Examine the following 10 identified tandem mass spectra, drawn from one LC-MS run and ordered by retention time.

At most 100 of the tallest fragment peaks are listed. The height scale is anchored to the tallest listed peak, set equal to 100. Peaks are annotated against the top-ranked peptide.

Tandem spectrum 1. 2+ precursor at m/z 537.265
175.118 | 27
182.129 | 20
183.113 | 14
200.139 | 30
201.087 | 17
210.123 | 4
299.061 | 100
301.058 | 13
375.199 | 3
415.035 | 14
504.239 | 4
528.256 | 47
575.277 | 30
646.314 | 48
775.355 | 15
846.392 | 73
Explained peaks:
y1	175.12
a2	200.14
AE internal	201.09
b2-H2O	210.12
y3	375.20
y4	504.24
p-H2O^2	528.26
y5	575.28
y6	646.31
y7	775.36
y8	846.39
Best match: QVAEAAEAER (99%)
Molecular formula: C43H72N14O18
Matched intensity: 65%
Bond coverage: 7 of 9
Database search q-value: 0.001

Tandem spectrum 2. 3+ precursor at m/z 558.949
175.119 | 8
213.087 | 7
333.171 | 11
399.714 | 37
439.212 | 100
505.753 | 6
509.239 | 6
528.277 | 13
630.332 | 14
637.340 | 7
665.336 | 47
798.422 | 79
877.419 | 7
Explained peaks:
y1	175.12
PD internal	213.09
b5^2	333.17
y8^2	399.71
b7^2	439.21
y10^2	505.75
LEEH internal	509.24
b4	528.28
y6	630.33
a5	637.34
b5	665.34
y8	798.42
b7	877.42
Best match: RLEEHPDPAAQQAGR (90%)
Molecular formula: C69H111N25O24
Matched intensity: 100%
Bond coverage: 5 of 14
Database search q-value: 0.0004

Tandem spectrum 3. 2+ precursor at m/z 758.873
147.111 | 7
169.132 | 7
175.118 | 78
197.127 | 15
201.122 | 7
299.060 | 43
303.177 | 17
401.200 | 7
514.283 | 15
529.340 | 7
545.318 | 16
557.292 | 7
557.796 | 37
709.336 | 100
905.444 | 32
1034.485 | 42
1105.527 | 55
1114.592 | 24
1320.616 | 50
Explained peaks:
a2	169.13
y1	175.12
b2	197.13
y2	303.18
y4	529.34
y12^2	709.34
y7	905.44
y8	1034.49
y9	1105.53
y11	1320.62
Best match: VPSQAEC[+57.0215]TDLLQR (99%)
Molecular formula: C62H105N19O23S
Matched intensity: 71%
Bond coverage: 8 of 12
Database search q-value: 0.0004

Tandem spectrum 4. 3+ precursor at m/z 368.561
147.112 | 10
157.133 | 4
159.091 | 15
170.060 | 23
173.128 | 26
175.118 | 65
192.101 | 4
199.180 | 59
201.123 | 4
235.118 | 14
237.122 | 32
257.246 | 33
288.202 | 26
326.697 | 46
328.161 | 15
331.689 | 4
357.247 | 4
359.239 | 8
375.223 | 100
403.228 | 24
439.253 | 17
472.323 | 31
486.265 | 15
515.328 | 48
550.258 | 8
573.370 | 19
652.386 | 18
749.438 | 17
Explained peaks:
y1	175.12
a2	199.18
PH internal	235.12
y2	288.20
y5^2	326.70
y6^2	375.22
y8^2	439.25
y4	515.33
y5	652.39
y6	749.44
Best match: LIGAPHNIIR (99%)
Molecular formula: C50H86N16O12
Matched intensity: 60%
Bond coverage: 6 of 9
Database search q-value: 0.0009

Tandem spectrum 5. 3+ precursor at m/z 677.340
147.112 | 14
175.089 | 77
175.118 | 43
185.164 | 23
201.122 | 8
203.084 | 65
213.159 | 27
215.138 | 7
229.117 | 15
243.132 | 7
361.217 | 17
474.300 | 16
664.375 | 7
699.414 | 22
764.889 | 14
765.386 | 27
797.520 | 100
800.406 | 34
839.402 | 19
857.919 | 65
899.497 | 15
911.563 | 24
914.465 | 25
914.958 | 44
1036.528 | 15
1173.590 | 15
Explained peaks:
y1	147.11
a2	175.09
ID-CO internal	201.12
b2	203.08
ID internal	229.12
y15^2	764.89
y16^2	800.41
b10-H2O	839.40
y17^2	857.92
y18^2	914.47
y9	1036.53
y10	1173.59
Best match: AMIDAGAAGVHFEDQLASVK (90%)
Molecular formula: C88H140N24O29S
Matched intensity: 49%
Bond coverage: 7 of 19
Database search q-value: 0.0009

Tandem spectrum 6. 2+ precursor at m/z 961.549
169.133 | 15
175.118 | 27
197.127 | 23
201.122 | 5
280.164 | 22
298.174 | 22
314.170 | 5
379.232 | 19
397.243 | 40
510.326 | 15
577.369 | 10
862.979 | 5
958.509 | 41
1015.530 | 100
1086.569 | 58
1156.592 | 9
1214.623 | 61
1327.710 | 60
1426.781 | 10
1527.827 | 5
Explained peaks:
VP-CO internal	169.13
y1	175.12
VP internal	197.13
VT internal	201.12
PVT-H2O internal	280.16
PVT internal	298.17
VPVT internal	397.24
PVTVI internal	510.33
b6-H2O	577.37
y8	958.51
y9	1015.53
y10	1086.57
y11	1214.62
y12	1327.71
y13	1426.78
y14	1527.83
Best match: VVPVTVIQAGPC[+57.0215]VVTQVR (90%)
Molecular formula: C85H148N24O24S
Matched intensity: 93%
Bond coverage: 8 of 17
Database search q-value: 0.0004

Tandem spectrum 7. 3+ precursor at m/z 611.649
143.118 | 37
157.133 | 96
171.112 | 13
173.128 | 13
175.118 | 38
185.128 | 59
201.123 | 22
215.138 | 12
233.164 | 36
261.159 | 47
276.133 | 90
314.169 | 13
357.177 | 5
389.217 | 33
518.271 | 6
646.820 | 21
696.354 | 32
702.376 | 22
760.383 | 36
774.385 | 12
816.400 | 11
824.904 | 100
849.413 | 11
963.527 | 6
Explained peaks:
a2	157.13
y1	175.12
b2	185.13
b3	314.17
EQV internal	357.18
y7^2	518.27
y9^2	646.82
y10^2	696.35
y11^2	760.38
y12^2	824.90
Best match: ALEQVQELREEFWR (90%)
Molecular formula: C82H125N23O25
Matched intensity: 53%
Bond coverage: 6 of 13
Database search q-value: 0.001

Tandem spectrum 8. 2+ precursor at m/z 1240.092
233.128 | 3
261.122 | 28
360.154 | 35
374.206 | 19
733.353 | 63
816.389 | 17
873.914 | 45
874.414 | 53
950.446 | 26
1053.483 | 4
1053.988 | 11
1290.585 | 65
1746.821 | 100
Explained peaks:
a2	233.13
b2	261.12
PFD internal	360.15
b3	374.21
b6	733.35
y14-H2O^2	816.39
y15^2	873.91
y15^2 iso1	874.41
y8	950.45
y18^2	1053.48
y11	1290.59
y15	1746.82
Best match: YPIPFDPPYVPQDNPC[+57.0215]GAYIR (90%)
Molecular formula: C116H163N27O32S
Matched intensity: 98%
Bond coverage: 5 of 20
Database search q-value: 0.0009

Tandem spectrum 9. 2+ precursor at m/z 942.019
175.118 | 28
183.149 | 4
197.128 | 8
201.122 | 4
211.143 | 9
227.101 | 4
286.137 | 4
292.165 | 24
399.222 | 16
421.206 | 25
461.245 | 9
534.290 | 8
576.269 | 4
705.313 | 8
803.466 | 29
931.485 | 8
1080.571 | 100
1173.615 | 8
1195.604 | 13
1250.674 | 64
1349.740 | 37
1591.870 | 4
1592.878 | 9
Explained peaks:
LP-CO internal	183.15
LP internal	211.14
b2	292.17
EIVG internal	399.22
b3	421.21
b4	534.29
b7	803.47
y10	1080.57
y12	1250.67
y13	1349.74
y15	1591.87
Best match: YKEIVGLPLATYFSGPK (90%)
Molecular formula: C91H139N19O24
Matched intensity: 75%
Bond coverage: 5 of 16
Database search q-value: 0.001

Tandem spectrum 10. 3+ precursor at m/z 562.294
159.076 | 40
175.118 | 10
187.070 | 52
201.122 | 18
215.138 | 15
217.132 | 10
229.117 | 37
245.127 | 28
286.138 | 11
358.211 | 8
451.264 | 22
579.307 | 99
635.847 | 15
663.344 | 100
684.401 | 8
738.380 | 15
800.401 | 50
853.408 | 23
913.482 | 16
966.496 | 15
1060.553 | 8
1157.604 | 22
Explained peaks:
a2	159.08
y1	175.12
b2	187.07
VE-CO internal	201.12
PF-CO internal	217.13
VE internal	229.12
PF internal	245.13
b3	286.14
LPF internal	358.21
y3	451.26
y9^2	579.31
y10^2	635.85
y5	663.34
y6	800.40
y7	913.48
y8	1060.55
y9	1157.60
Best match: DAVELPFLHPDLYR (99%)
Molecular formula: C79H117N19O22
Matched intensity: 88%
Bond coverage: 10 of 13
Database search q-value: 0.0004

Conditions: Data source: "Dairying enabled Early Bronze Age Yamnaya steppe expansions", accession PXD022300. Recorded for this sample: organism: Homo sapiens; material: dental calculus (ancient). Proteins were subjected to digestion with trypsin. Spectra from Q Exactive HF.